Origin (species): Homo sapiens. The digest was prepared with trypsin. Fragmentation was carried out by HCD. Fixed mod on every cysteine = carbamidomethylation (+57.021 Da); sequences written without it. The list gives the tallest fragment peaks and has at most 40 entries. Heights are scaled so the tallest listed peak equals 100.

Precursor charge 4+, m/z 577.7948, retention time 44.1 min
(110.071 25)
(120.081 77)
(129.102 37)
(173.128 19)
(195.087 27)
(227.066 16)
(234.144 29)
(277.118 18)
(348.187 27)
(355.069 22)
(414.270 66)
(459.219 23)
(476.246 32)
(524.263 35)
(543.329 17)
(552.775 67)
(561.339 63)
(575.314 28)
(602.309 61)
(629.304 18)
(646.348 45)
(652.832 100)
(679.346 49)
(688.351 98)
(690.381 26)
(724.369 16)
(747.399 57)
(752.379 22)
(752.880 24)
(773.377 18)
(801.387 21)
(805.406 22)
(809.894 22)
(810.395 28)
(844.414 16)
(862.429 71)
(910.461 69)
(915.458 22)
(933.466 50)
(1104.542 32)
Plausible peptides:
- KATLFEDGAATVGHYTAVQNSK (confident)
PTMs: none | Formula: C101H158N28O34 | Explained intensity: 93% | From protein: Cyclin-dependent kinase 5 activator 1 (CDK5R1, Q15078) | Residues: 13-34 | Neutral mass: 2307.150 Da | Residues whose order the peaks leave open: K1-L4, S21-K22
Peak assignments: 652.832 [y12 2+]; 688.351 [y13 2+]; 120.081 [imm(F)]; 862.429 [b8]; 910.461 [y8]; 552.775 [y10 2+]; 414.270 [b4]; 561.339 [b5]; 602.309 [y11 2+]; 747.399 [y7]; 933.466 [b9]; 679.346 [y13-H2O 2+]; 646.348 [y6]; 129.102 [y1-H2O]; 524.263 [y9 2+]; 1104.542 [y10]; 476.246 [y4]; 234.144 [y2]; 575.314 [y5]; 810.395 [y16 2+ isotope]; 195.087 [int GH]; 348.187 [y3]; 690.381 [b6]; 110.071 [imm(H)]; 752.880 [y15 2+ isotope]; 459.219 [y4-NH3]; 809.894 [y16 2+]; 915.458 [b9-H2O]; 752.379 [y15 2+]; 805.406 [b7]; 801.387 [y16-NH3 2+]; 277.118 [int FE]; 543.329 [b5-H2O]; 844.414 [b8-H2O]